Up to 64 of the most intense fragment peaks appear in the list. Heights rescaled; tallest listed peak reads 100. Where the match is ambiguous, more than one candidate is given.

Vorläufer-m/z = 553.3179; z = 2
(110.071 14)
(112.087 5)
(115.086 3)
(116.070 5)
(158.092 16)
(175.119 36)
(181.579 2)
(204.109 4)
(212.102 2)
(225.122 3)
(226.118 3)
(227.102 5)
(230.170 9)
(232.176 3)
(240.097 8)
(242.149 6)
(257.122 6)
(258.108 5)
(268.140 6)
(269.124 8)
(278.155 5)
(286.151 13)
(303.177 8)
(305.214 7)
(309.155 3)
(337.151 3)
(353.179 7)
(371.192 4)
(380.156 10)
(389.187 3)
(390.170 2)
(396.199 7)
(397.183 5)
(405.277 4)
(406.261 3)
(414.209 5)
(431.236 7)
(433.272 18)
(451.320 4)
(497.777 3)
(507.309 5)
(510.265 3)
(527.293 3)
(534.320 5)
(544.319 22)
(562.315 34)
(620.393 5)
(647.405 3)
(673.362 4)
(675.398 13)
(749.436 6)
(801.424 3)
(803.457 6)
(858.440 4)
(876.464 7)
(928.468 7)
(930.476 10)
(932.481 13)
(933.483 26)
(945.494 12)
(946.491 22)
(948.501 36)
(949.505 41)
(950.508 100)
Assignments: 175.119 y1; 303.177 y3; 431.236 y4; 544.319 y5; 673.362 y6; 433.272 b1; 562.315 b2; 675.398 b3; 803.457 b4; 158.092 y1-NH3; 286.151 y3-NH3; 414.209 y4-NH3; 527.293 y5-NH3; 405.277 a1; 534.320 a2; 647.405 a3; 257.122 internal-QAG; 353.179 internal-ELQ-H2O; 371.192 internal-ELQ; 112.087 imm R-NH3; 305.214 intact tag
Call: (+304.21)-QELQAGR (98%)
Molecular formula: C40[13C]7H81N13[15N]2O15; Calculated mass: 1104.6212 Da; Matched intensity: 34%; Bonds covered: 5 of 6; Order taken from the database: A5-G6

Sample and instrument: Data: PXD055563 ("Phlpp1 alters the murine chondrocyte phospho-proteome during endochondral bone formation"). Organism of origin: Mus musculus. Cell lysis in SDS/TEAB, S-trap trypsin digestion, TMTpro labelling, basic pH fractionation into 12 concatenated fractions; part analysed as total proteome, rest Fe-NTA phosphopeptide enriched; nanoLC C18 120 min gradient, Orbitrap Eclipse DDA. Protease used: trypsin.